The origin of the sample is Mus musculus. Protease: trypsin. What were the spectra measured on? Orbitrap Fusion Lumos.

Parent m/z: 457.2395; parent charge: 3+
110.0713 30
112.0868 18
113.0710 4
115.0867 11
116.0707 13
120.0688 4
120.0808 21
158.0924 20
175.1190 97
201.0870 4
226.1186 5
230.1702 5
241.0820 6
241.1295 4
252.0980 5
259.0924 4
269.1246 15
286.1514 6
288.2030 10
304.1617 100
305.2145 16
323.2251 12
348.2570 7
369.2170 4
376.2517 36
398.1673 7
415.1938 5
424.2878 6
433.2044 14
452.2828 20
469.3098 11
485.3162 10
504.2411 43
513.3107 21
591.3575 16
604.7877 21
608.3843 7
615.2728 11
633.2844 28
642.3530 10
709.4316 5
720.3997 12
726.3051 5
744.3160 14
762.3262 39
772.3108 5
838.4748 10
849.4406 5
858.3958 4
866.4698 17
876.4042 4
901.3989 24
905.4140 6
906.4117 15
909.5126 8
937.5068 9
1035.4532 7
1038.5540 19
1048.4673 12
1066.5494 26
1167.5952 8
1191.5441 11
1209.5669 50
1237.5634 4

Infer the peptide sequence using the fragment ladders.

At charge 3+, a precursor m/z of 457.2395 gives a neutral mass of 1368.697 Da.

y series, read from the C-terminus, starting from water plus a proton (19.018):
y1 175.1190: +156.1012 = R
y2 304.1617: +129.0427 = E
y3 433.2044: +129.0427 = E
y4 504.2411: +71.0367 = A
y5 633.2844: +129.0433 = E
y6 762.3262: +129.0418 = E
Taking the last y ion from MH+ leaves 607.38 = possibly F + R, after taking off the terminal +304.21 (order not shown)

Reading the b ions from the N-terminus, with a proton (1.007) as the start:
b1 452.2828: +451.2755 = F with the terminal +304.21
b2 608.3843: +156.1015 = R
b4 866.4698: +258.0855 = a gap consistent with E + E
b5 937.5068: +71.0370 = A
b6 1066.5494: +129.0426 = E
Gap between the last b ion and the whole peptide (MH+, less water): 285.14 = possibly E + R, or V + W (order not shown)

The assignment is [TMTpro]-FREEAEER, and calculation gives its mass as 1368.696 Da.

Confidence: 99%
Fragment assignments:
304.1617 → y2
175.1190 → y1
504.2411 → y4
762.3262 → y6
633.2844 → y5
1066.5494 → b6
901.3989 → y7-NH3
120.0808 → immonium F
158.0924 → y1-NH3
452.2828 → b1
1038.5540 → a6
112.0868 → immonium R-NH3
866.4698 → b4
305.2145 → intact tag
591.3575 → b2-NH3
744.3160 → y6-H2O
433.2044 → y3
720.3997 → b3-NH3
615.2728 → y5-H2O
838.4748 → a4
937.5068 → b5
909.5126 → a5
608.3843 → b2
286.1514 → y2-H2O
424.2878 → a1
241.0820 → int. EE-H2O
709.4316 → a3
415.1938 → y3-H2O
849.4406 → b4-NH3
369.2170 → b3++
201.0870 → int. EA
259.0924 → int. EE